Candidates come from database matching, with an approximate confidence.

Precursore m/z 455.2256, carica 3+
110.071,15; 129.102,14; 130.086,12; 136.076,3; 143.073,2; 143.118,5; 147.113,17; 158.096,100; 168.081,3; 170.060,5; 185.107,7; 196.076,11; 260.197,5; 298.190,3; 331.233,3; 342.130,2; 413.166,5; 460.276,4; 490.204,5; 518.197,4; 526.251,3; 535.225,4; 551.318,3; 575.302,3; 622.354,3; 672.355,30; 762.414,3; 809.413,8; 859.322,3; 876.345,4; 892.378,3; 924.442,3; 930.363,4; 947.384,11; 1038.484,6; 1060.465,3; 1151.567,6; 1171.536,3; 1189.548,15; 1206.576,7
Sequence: [+26.0157]-WINDHPDEALK (confidence 85%)
Mods: an acetaldehyde adduct on the N-terminus | Explained intensity: 42% | Backbone bonds with an ion: 10 of 10 | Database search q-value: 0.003 | Source protein: ABC uptake transporter, substrate-binding protein (NVIE_024150, A0A060HND3) | Species: Nitrososphaera viennensis
Labelled peaks:
- 147.113: y1 +K
- 260.197: y2 +L
- 331.233: y3 +A
- 460.276: y4 +E
- 575.302: y5 +D
- 672.355: y6 +P
- 809.413: y7 +H
- 924.442: y8 +D
- 1038.484: y9 +N
- 1151.567: y10 +I
- 129.102: y1-H2O
- 130.086: y1-NH3
- 185.107: a1
- 298.190: a2
- 342.130: int. PDE
- 413.166: int. PDEA
- 526.251: int. PDEAL
- 110.071: imm H

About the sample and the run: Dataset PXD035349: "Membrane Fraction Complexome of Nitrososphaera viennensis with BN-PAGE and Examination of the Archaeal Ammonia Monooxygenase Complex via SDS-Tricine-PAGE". The sample under study is from Nitrososphaera viennensis EN76. Recorded for this sample: strain: EN76; material: membrane fraction; medium: freshwater medium with ammonium chloride and pyruvate; setting: continuous bioreactor culture; extract: n-dodecyl-beta-D-maltoside solubilised membrane proteins, gel bands. Digestion protease: trypsin. The mass spectrometer used for acquisition was Q Exactive HF. Note that fragments of known charge are reported as if singly charged.